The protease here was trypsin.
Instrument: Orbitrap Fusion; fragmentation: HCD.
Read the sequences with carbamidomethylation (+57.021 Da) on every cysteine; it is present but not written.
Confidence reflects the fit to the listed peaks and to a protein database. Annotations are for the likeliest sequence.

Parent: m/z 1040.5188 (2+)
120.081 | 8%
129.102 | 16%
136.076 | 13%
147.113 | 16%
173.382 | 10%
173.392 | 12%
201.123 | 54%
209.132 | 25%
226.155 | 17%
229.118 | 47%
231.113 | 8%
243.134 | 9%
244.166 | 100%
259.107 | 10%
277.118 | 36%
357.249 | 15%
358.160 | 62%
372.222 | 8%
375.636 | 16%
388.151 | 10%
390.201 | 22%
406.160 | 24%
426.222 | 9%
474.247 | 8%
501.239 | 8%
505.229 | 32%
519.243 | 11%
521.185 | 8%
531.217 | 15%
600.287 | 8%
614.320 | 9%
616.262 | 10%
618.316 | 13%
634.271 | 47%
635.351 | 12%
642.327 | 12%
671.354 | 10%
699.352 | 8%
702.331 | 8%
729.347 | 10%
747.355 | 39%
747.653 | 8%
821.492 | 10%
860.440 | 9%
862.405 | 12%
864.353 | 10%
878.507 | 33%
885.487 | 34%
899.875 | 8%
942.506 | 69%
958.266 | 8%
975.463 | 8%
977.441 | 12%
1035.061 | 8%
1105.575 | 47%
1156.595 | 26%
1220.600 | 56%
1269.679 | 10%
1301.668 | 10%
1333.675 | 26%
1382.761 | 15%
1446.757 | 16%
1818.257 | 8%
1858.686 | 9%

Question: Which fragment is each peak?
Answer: 120.081 = imm. F | 129.102 = y1-H2O | 136.076 = imm. Y | 147.113 = y1 | 201.123 = a2 | 226.155 = y2-H2O | 229.118 = b2 | 243.134 = internal IE | 244.166 = y2 | 259.107 = internal EF-H2O | 277.118 = internal EF | 357.249 = y3 | 358.160 = b3 | 388.151 = internal EFE-H2O | 390.201 = internal IEF | 406.160 = internal EFE | 505.229 = b4 | 519.243 = internal IEFE | 616.262 = b5-H2O | 634.271 = b5 | 642.327 = internal PNGM[+15.9949]LL | 729.347 = b6-H2O | 747.355 = b6 | 821.492 = y8-CH4SO | 860.440 = b7 | 878.507 = y9-CH4SO | 885.487 = y8 | 942.506 = y9 | 975.463 = b8 | 1105.575 = y10 | 1156.595 = y11-CH4SO | 1220.600 = y11 | 1269.679 = y12-CH4SO | 1333.675 = y12 | 1382.761 = y13-CH4SO | 1446.757 = y13

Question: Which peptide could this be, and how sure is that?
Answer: DIEFELLDYGPNGM[+15.9949]LLPK (confidence 0.99)

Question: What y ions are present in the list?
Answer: y1, y2, y3, y8, y9, y10, y11, y12 and y13.

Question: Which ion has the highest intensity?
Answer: The signal at m/z 244.166 corresponds to y2, namely the last 2 residues (PK), charge 1+.

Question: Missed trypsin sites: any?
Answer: None were missed.

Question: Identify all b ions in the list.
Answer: b2, b3, b4, b5, b6, b7 and b8.